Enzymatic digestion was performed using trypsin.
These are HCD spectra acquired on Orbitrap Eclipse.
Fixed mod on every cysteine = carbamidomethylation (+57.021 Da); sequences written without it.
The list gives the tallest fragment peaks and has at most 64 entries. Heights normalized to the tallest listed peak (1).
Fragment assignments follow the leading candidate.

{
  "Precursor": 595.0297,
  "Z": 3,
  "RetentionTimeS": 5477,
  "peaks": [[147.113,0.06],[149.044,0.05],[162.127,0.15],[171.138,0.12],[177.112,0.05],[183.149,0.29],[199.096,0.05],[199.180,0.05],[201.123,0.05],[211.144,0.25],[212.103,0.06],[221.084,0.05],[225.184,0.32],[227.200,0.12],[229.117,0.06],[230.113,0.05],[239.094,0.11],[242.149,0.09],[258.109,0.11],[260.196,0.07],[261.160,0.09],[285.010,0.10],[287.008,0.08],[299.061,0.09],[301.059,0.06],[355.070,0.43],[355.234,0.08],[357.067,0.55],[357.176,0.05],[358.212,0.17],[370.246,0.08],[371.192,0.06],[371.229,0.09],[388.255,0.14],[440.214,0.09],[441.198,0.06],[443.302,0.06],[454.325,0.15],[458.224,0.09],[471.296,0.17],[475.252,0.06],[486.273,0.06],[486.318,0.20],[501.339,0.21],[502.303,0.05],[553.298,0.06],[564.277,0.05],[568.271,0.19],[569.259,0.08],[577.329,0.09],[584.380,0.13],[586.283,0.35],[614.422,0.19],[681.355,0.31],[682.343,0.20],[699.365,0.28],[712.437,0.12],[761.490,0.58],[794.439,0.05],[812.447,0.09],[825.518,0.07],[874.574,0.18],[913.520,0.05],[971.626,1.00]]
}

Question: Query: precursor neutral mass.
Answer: Neutral mass: 1782.067 Da; formula: (m/z − 1.00728) × 3.

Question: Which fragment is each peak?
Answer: 147.113 y1; 260.196 y2; 388.255 y3; 501.339 y4; 614.422 y5; 761.490 y6; 874.574 y7; 971.626 y8; 486.318 y8++; 230.113 b2; 458.224 b4; 586.283 b5; 699.365 b6; 812.447 b7; 370.246 y3-H2O; 371.229 y3-NH3; 212.103 b2-H2O; 440.214 b4-H2O; 441.198 b4-NH3; 568.271 b5-H2O; 569.259 b5-NH3; 681.355 b6-H2O; 682.343 b6-NH3; 794.439 b7-H2O; 183.149 internal-LP-CO; 201.123 internal-TV; 211.144 internal-LP; 229.117 internal-VE; 242.149 internal-QL; 258.109 internal-EQ; 261.160 internal-LF; 355.234 internal-QLL; 357.176 internal-VEQ; 358.212 internal-PLF; 371.192 internal-EQL; 471.296 internal-LPLF; 502.303 internal-FLIQ; 584.380 internal-PLFLI; 712.437 internal-PLFLIQ

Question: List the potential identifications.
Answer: QTVEQLLPLFLIQLK [99%]